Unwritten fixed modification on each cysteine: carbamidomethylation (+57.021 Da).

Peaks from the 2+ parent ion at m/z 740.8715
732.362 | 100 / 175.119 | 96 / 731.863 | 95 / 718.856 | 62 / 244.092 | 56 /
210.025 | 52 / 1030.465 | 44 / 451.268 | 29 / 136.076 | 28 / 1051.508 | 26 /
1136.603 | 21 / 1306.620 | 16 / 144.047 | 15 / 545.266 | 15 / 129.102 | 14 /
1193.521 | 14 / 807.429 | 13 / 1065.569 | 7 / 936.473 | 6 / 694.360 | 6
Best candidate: ATTRDEINEYLR (confidence 99%)
Molecular formula: C62H101N19O23; Precursor mass error: -2.2 ppm; Share of listed intensity explained: 76%; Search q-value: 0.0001; Protein: Glyceraldehyde-3-phosphate dehydrogenase (gapB, Q88KZ0); Location: 397-408; Taxon: Pseudomonas putida; Observed mass: 1479.728 Da; Residues the ladder does not order: A1-R4, N8-E9
Fragment annotation: 175.119 is y1+; 451.268 is y3+; 694.360 is y5+; 807.429 is y6+; 936.473 is y7+; 1051.508 is y8+; 545.266 is b5+; 1030.465 is b9+; 1193.521 is b10+; 1306.620 is b11+; 731.863 is parent-H2O++; 732.362 is parent-NH3++; 244.092 is int NE; 136.076 is imm(Y)

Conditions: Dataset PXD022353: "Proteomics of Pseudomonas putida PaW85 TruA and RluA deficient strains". Organism(s): Pseudomonas putida KT2440. Experimental condition: strain: PaW85 (KT2440 isogenic); material: whole cells; genotype: wild type; medium: M9 glucose + casamino acids; time: mid-log phase. The sample was digested using trypsin. Acquisition was done on LTQ Orbitrap XL.